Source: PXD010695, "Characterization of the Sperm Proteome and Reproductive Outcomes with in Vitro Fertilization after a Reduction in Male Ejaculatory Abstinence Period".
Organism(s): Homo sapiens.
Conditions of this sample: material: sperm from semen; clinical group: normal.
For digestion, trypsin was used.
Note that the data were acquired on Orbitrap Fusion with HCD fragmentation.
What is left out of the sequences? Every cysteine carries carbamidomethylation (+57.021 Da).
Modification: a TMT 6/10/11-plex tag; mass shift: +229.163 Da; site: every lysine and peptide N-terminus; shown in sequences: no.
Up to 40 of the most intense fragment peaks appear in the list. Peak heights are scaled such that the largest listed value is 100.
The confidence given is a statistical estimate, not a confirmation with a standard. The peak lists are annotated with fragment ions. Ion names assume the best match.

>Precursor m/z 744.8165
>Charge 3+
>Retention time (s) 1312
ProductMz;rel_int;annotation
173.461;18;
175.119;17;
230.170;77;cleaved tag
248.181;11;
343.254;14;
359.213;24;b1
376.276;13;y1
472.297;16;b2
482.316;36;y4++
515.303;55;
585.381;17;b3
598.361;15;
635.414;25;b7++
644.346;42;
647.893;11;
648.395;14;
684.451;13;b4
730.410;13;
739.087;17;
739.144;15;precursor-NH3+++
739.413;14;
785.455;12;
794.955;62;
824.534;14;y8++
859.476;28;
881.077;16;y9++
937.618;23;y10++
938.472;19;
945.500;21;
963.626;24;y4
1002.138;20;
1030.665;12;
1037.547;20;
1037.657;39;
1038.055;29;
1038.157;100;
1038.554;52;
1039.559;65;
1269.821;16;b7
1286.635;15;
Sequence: EIIVIKDTEKK
How sure: 99%
Modifications: only the fixed ones; Molecular formula: C91[13C]16H186N18[15N]4O27; Monoisotopic mass: 2231.4276 Da; Backbone bonds with an ion: 6 of 10; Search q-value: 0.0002; Precursor neutral mass: 2231.428 Da; Residues the ladder does not order: I5-D7, T8-K10